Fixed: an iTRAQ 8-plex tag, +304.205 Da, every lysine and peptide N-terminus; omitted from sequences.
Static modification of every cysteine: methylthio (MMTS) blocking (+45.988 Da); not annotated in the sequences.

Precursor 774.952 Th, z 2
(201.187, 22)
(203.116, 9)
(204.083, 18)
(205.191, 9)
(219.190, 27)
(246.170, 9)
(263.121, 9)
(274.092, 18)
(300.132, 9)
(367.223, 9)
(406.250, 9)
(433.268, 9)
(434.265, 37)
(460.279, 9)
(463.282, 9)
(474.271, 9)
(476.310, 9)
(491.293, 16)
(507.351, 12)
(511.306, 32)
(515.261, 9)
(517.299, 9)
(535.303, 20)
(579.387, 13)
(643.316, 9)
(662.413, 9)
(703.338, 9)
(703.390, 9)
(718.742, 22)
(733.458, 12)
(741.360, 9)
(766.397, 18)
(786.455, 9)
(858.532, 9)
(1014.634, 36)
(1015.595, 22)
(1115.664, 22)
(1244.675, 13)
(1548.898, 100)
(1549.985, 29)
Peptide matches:
* ETPPPLVPPAAR 90%
Monoisotopic mass: 1547.8978 Da
Explained intensity: 27%
Cleavages seen: 3 of 11
Source protein: Methylosome protein WDR77 (WDR77, Q9BQA1)
Residues: 4-15
Taxon: Homo sapiens
Measured neutral mass: 1547.889 Da
Residues whose order the peaks leave open: P3-V7, P8-R12
Fragment annotation: 1548.898 = p; 511.306 = y5; 1115.664 = y11; 535.303 = b2; 517.299 = b2-H2O

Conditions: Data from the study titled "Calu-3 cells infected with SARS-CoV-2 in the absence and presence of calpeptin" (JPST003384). Species: Homo sapiens. Conditions of this sample: strain: Calu-3; material: cells. Protease used: trypsin. Data acquired on TripleTOF 5600.